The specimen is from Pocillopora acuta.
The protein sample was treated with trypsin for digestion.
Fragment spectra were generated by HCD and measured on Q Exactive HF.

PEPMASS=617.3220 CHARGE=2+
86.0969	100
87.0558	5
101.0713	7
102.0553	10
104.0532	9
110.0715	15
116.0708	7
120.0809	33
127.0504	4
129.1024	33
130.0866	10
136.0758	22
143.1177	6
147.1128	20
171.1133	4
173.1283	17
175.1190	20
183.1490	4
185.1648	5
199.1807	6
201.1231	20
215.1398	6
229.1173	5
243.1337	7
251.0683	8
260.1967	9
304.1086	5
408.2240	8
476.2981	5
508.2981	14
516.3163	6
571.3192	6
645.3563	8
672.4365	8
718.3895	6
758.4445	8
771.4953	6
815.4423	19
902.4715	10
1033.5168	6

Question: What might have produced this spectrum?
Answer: SLMSPFGPIER
Match confidence: 0.90

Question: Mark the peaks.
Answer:
- 86.0969: imm L/I
- 102.0553: imm E
- 104.0532: imm M
- 120.0809: imm F
- 173.1283: a2+
- 175.1190: y1+
- 201.1231: b2+
- 215.1398: internal IE-CO
- 243.1337: internal IE
- 408.2240: y7++
- 571.3192: y5+
- 718.3895: y6+
- 815.4423: y7+
- 902.4715: y8+
- 1033.5168: y9+